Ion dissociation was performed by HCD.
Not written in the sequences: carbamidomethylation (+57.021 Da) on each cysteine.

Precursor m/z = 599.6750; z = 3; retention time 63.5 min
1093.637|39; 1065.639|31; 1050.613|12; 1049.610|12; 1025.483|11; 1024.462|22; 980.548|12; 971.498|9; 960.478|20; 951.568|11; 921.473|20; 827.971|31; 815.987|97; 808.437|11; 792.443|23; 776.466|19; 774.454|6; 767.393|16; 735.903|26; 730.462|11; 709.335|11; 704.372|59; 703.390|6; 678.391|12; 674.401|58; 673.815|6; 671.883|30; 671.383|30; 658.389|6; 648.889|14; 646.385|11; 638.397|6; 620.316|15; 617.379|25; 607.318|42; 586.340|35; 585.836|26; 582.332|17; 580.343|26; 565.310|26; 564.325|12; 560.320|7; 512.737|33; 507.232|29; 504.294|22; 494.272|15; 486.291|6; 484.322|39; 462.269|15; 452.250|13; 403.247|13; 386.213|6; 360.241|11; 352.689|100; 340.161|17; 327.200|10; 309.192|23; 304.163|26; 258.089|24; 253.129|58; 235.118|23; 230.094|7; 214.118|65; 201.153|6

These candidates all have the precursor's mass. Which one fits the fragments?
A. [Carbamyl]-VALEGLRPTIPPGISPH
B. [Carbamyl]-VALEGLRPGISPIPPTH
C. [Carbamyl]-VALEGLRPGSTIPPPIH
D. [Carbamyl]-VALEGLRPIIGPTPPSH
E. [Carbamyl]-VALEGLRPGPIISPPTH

Result: A, [Carbamyl]-VALEGLRPTIPPGISPH.

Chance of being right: 90%
Peak assignments: y2 = 253.13, y3 = 340.16, y6 = 607.32, y6^2+ = 304.16, y7 = 704.37, y7^2+ = 352.69, y13^2+ = 671.38, y14^2+ = 735.90, y15^2+ = 792.44, y16^2+ = 827.97, b2 = 214.12, b3 = 327.20, b9 = 980.55, b10 = 1093.64, y2-H2O = 235.12, b3-H2O = 309.19, a10 = 1065.64, int(PPGIS) = 452.25, y13^2+ iso1 = 671.88